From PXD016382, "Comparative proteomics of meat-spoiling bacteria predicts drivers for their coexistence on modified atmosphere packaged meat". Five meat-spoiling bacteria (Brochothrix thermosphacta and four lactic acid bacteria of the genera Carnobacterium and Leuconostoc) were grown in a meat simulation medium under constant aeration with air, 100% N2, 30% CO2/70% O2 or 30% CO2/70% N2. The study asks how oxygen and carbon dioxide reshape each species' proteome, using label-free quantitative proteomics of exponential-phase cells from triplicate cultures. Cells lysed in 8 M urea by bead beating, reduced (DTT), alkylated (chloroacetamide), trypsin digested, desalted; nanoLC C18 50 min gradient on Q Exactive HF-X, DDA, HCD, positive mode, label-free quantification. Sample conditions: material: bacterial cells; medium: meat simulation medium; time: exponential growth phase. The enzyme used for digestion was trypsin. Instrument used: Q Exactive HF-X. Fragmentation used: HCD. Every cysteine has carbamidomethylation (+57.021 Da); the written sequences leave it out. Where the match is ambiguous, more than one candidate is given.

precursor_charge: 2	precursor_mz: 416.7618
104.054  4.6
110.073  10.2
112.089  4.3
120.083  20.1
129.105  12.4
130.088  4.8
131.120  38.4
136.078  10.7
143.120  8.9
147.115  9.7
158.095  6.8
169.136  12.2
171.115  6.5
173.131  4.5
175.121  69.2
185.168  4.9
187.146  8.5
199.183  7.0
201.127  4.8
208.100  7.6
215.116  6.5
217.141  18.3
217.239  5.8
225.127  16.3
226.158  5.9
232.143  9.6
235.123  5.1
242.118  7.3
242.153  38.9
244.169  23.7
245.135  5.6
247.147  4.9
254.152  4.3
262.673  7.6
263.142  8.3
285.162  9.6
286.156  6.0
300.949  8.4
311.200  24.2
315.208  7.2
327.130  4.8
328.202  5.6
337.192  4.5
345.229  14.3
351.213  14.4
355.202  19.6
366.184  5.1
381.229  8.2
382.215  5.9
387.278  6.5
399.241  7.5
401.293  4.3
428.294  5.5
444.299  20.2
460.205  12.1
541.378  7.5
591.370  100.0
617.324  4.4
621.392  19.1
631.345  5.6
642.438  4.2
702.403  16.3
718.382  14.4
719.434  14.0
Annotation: y1+ +R (175.12) | y2+ +G (232.14) | y3+ +L (345.23) | y4+ +V (444.30) | y5+ +F (591.37) | y6+ +Q (719.43) | b2+ +LQ (242.15) | y1-NH3+ (158.10) | y2-NH3+ (215.12) | y3-NH3+ (328.20) | y6-NH3+ (702.40) | b2-NH3+ (225.13) | internal LG-CO (143.12) | internal LG (171.12) | internal FV (247.15) | immonium R-NH3 (112.09) | immonium F (120.08)
Possible sequences:
- LQFVLGR: 0.99
PTMs: none | Molecular formula: C39H65N11O9 | Mass error: +14.8 ppm | Intensity explained: 45% | Bond coverage: 6 of 6 | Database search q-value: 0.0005 | Observed mass: 831.509 Da | Residues whose order the peaks leave open: none